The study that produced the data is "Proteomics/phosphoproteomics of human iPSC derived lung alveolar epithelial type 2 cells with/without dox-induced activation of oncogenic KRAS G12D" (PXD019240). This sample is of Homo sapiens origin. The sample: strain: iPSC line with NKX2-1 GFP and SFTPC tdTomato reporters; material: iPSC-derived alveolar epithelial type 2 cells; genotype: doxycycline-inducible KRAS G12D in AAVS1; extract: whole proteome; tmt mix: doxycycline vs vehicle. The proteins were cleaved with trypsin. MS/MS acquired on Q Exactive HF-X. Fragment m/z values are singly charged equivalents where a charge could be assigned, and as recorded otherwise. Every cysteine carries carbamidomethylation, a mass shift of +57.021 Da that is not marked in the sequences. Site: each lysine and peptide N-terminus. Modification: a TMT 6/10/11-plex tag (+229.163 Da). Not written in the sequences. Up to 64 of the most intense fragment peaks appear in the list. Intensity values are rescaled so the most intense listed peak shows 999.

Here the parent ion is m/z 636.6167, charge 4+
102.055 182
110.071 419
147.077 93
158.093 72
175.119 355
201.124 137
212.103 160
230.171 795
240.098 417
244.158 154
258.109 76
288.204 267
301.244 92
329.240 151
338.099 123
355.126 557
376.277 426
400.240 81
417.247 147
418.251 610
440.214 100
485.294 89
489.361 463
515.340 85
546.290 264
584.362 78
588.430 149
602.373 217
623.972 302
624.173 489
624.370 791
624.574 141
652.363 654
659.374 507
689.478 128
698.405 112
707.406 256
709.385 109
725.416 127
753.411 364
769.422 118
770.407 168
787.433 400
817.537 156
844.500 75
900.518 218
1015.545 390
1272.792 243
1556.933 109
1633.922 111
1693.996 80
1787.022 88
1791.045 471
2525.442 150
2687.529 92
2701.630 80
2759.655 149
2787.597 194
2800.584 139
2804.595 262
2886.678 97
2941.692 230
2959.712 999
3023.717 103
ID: TSPHTPNEKFEGATVLK (confidence 0.99)
Modifications: only the fixed ones | Formula: C106[13C]12H190N25[15N]3O33 | Calculated mass: 2542.4364 Da | Precursor error: +0.5 ppm | Explained intensity: 41% | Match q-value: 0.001 | Protein match: Prolyl 3-hydroxylase 2 (P3H2, Q8IVL5) | Residues: 497-513 | Protein's organism: Homo sapiens | Observed mass: 2542.438 Da | Order not fixed by the main ion series: T1-S2, P3-H4, N7-E11, G12-A13
Matched peaks:
102.055 182 imm E
110.071 419 imm H
147.077 93 unknown
158.093 72 unknown
175.119 355 unknown
201.124 137 unknown
212.103 160 unknown
230.171 795 tag ion
240.098 417 int. EGA-H2O
244.158 154 unknown
258.109 76 int. EGA
288.204 267 unknown
301.244 92 unknown
329.240 151 unknown
338.099 123 unknown
355.126 557 unknown
376.277 426 y1
400.240 81 b2-H2O
417.247 147 unknown
418.251 610 b2
440.214 100 unknown
485.294 89 unknown
489.361 463 y2
515.340 85 unknown
546.290 264 unknown
584.362 78 unknown
588.430 149 y3
602.373 217 unknown
623.972 302 unknown
624.173 489 unknown
624.370 791 a4
624.574 141 unknown
652.363 654 b4
659.374 507 unknown
689.478 128 y4
698.405 112 int. PNEK
707.406 256 unknown
709.385 109 unknown
725.416 127 a5
753.411 364 b5
769.422 118 unknown
770.407 168 unknown
787.433 400 unknown
817.537 156 y6
844.500 75 unknown
900.518 218 unknown
1015.545 390 unknown
1272.792 243 unknown
1556.933 109 unknown
1633.922 111 unknown
1693.996 80 y11
1787.022 88 unknown
1791.045 471 y12
2525.442 150 unknown
2687.529 92 unknown
2701.630 80 unknown
2759.655 149 unknown
2787.597 194 unknown
2800.584 139 unknown
2804.595 262 unknown
2886.678 97 unknown
2941.692 230 unknown
2959.712 999 unknown
3023.717 103 unknown